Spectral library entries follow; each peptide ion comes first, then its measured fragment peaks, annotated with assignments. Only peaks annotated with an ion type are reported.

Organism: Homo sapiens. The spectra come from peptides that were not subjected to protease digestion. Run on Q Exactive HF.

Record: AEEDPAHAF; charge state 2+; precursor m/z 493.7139
70.066 23 imm(P)
84.045 15 imm(E-18)
102.056 33 imm(E)
110.072 30 imm(H)
120.081 8 imm(F)
173.093 96 a2
201.088 87 b2
209.104 9 internal AH
241.082 13 internal EE-18
259.093 5 internal EE
306.156 8 internal PAH
330.130 5 b3
374.184 37 y3
377.194 10 internal PAHA
445.220 5 y4
542.273 100 y5
786.345 23 y7
Confidence: very high, 99%

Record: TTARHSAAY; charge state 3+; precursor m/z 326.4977
74.061 10 a1
110.072 10 imm(H)
136.076 100 imm(Y)
175.108 8 a2
182.081 24 y1
185.092 3 b2-18
203.103 6 b2
253.118 3 y2
275.149 2 b5-18(2+)
389.701 2 b8-18(2+)
398.707 3 b8(2+)
567.300 22 b5
626.337 11 a6
636.321 46 b6-18
654.332 52 b6
697.372 20 a7
707.357 36 b7-18
725.368 24 b7
Confidence: very high, 99%

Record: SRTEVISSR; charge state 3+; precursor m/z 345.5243
72.082 47 imm(V)
74.061 5 imm(T)
84.045 12 imm(E-18)
86.097 100 imm(L/I)
102.056 7 imm(E)
157.109 4 y1-18
158.092 6 y1-17
175.072 3 internal SS
175.119 26 y1
244.141 5 b2
245.126 3 y2-17
262.151 4 y2
349.183 93 y3
446.235 15 a4
462.266 38 y4
474.232 91 b4
545.304 16 a5
573.301 58 b5
Confidence: very high, 99%

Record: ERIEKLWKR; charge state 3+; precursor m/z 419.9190
102.055 4 a1
159.092 4 imm(W)
175.119 18 y1
245.149 3 y3(2+)
269.124 5 b2-17
286.151 5 b2
301.692 10 y4(2+)
303.213 13 y2
385.234 3 b6(2+)
399.235 3 b3
413.915 3 parent-18(3+)
414.245 6 parent-17(3+)
489.293 66 y3
500.282 6 a4
528.278 21 b4
602.375 16 y4
656.372 39 b5
751.444 7 b6-18
1257.739 100 parent
Confidence: very high, 99%